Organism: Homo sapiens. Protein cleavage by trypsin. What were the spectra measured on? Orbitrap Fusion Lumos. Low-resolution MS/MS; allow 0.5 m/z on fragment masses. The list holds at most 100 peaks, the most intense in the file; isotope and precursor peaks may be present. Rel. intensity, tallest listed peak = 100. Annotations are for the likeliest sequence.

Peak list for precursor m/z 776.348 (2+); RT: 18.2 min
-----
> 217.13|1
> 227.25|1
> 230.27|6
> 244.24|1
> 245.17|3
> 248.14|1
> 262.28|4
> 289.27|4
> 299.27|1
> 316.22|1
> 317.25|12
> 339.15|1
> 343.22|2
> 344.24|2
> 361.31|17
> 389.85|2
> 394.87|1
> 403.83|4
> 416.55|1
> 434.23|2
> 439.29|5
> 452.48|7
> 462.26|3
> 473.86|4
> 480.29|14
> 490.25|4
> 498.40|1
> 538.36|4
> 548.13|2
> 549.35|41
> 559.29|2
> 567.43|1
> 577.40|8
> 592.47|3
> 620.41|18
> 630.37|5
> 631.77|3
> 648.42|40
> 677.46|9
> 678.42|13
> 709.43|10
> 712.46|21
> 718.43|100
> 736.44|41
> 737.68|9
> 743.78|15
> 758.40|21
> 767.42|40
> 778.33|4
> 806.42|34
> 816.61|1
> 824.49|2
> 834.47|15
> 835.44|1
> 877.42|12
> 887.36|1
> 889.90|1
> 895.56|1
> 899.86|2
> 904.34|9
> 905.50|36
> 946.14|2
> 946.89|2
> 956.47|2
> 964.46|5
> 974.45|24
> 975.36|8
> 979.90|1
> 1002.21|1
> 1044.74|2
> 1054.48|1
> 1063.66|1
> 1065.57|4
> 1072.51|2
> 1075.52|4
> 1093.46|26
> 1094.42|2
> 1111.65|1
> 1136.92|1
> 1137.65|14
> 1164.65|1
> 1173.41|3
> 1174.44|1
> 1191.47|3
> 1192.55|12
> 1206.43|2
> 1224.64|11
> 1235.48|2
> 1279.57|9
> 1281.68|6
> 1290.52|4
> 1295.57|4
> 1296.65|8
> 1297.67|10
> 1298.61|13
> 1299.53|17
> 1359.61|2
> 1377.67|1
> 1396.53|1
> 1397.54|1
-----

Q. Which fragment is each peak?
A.
ion	m/z
b4	718.43
b3-H3PO4	549.35
p-H2O++	767.42
y6	648.42
y9	905.50
b6-H3PO4	806.42
b9-H3PO4	1093.46
y10-H3PO4	974.45
b5-NH3	758.40
b4-H3PO4	620.41
y3	361.31
y8	834.47
y11-H3PO4	1137.65
b2	480.29
b7-H3PO4	877.42
b1	317.25
b10-H3PO4	1192.55
b11-H3PO4	1279.57
b6	904.34
b5-H3PO4	677.46
y10-H3PO4 isotope	975.36
y5	577.40
a2	452.48
y6-H2O	630.37
b8-H3PO4	964.46
a1	289.27
y4	490.25
b10	1290.52
y2	262.28
b2-H2O	462.26
b9	1191.47
b9-H2O	1173.41
y2-NH3	245.17
y3-NH3	344.24
y5-H2O	559.29
b9-H3PO4 isotope	1094.42
y8 isotope	835.44
b9-H2O isotope	1174.44

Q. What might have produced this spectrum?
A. (tmt)-SYS(ph)AGEASEVSR
Estimated probability: 0.99

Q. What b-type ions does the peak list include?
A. b1, b2, b4, b6, b9 and b10.

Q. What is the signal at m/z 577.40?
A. Identity of m/z 577.40: y5 - the last 5 residues (SEVSR), charge 1+.

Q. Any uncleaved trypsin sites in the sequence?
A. None present.

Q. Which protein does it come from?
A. E3 ubiquitin-protein ligase HECW1 (HECW1, Q76N89), residues 1073 to 1084.